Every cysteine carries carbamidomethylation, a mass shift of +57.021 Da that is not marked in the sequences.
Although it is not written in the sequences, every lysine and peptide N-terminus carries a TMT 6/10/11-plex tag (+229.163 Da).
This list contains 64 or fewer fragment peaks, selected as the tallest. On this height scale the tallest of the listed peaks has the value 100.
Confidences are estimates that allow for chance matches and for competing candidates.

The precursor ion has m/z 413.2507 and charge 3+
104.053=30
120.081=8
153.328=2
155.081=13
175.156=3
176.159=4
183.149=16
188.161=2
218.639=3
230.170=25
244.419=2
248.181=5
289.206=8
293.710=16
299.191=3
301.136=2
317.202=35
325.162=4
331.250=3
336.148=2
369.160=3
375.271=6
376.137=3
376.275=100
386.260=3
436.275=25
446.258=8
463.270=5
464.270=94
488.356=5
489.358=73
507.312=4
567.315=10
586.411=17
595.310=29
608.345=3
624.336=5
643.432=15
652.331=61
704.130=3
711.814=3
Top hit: SFMGPLK
Posterior probability: 99%
Modified residues: only the fixed ones; Molecular formula: C52[13C]8H98N10[15N]2O13S; Calculated monoisotopic mass: 1236.7306 Da; Precursor error: -0.3 ppm; Intensity explained: 86%; Bond coverage: 6 of 6; Stretches of unproven order: none
Fragment ions:
* 104.053 = Imm-M
* 120.081 = Imm-F
* 155.081 = int(GP)
* 230.170 = intact tag
* 289.206 = a1
* 293.710 = y3^2
* 317.202 = b1
* 376.275 = y1
* 436.275 = a2
* 446.258 = b2-H2O
* 464.270 = b2
* 489.358 = y2
* 567.315 = a3
* 586.411 = y3
* 595.310 = b3
* 624.336 = a4
* 643.432 = y4
* 652.331 = b4

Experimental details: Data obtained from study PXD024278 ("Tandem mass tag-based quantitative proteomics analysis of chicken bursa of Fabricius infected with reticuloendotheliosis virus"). The sample derives from Gallus gallus. Protein digestion was performed with trypsin. MS2 spectra: HCD, acquired on Q Exactive Plus.